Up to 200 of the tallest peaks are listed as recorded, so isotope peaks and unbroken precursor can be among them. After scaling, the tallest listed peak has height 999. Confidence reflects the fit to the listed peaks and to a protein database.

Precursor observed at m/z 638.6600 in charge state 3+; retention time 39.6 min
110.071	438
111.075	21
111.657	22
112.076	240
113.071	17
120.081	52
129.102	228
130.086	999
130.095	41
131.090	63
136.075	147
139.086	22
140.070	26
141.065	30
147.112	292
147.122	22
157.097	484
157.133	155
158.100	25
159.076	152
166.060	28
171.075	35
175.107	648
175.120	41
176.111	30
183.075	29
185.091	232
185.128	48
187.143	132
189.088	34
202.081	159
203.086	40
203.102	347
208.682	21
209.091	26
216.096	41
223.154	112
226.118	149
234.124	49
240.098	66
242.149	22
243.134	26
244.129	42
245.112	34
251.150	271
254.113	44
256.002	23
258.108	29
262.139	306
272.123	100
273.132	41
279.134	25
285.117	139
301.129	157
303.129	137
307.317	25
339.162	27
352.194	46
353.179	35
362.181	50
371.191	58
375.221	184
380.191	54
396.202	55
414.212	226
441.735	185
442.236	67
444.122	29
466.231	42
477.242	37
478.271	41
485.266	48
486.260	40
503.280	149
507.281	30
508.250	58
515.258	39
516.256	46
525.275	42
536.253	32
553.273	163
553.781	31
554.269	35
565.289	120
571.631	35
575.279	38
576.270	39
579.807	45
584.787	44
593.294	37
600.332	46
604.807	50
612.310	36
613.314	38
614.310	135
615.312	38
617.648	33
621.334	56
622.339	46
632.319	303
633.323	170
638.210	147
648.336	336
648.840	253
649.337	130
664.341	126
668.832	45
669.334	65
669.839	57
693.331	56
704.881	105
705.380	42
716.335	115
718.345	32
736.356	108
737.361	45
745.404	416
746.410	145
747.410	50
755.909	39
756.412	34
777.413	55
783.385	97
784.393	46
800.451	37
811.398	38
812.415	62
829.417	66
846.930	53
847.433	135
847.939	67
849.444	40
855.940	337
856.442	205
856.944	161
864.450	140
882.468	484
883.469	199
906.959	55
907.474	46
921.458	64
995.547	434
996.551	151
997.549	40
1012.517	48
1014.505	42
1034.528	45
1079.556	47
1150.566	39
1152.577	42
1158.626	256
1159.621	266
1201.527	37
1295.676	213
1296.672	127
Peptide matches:
* TTSNTLHYIHIEQLDK with an M+1 precursor | probable
Modifications: none
Elemental formula: C84H133N23O28
Bonds covered: 13 of 15
Protein: E3 ubiquitin-protein ligase HUWE1 (HUWE1, Q7Z6Z7)
Protein positions: 216-231
Organism: Homo sapiens
Residues whose order the peaks leave open: N4-T5
Annotation:
  110.071 immonium H
  111.075 immonium H M+1
  129.102 y1-H2O
  130.086 y1-NH3
  131.090 y1-NH3 M+1
  136.075 immonium Y
  147.112 y1
  171.075 internal TS-H2O
  175.107 a2
  176.111 a2 M+1
  185.091 b2-H2O
  189.088 internal TS
  202.081 internal SN
  203.086 internal SN M+1
  203.102 b2
  216.096 internal NT
  223.154 internal LH-CO
  240.098 internal EQ-H2O
  242.149 internal QL
  243.134 internal IE
  244.129 y2-H2O
  245.112 y2-NH3
  251.150 internal LH
  258.108 internal EQ
  262.139 y2
  272.123 b3-H2O
  273.132 internal HY-CO
  285.117 internal TSN-H2O
  301.129 internal HY
  303.129 internal TSN
  352.194 internal TLH
  353.179 internal IEQ-H2O
  362.181 internal HIE-H2O
  371.191 internal IEQ
  375.221 y3
  380.191 internal HIE
  414.212 internal LHY
  441.735 y7++
  442.236 y7++ M+1
  485.266 y4-H2O
  503.280 y4
  508.250 internal HIEQ
  515.258 internal TLHY
  516.256 b9++
  576.270 b10-NH3++
  579.807 y9++
  584.787 b10++
  614.310 y5-H2O
  615.312 y5-H2O M+1
  632.319 y5
  633.323 y5 M+1
  648.336 y10++
  648.840 y10++ M+1
  649.337 y10++ M+2
  704.881 y11++
  705.380 y11++ M+1
  745.404 y6
  746.410 y6 M+1
  747.410 y6 M+2
  812.415 y13++
  846.930 y14-H2O++
  847.433 y14-NH3++
  847.939 y14-NH3++ M+1
  855.940 y14++
  856.442 y14++ M+1
  856.944 y14++ M+2
  864.450 y7-H2O
  882.468 y7
  883.469 y7 M+1
  995.547 y8
  996.551 y8 M+1
  997.549 y8 M+2
  1150.566 b10-H2O
  1295.676 y10
  1296.672 y10 M+1

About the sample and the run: This sample is of Homo sapiens origin. Digestion: trypsin. MS/MS fragmentation: HCD.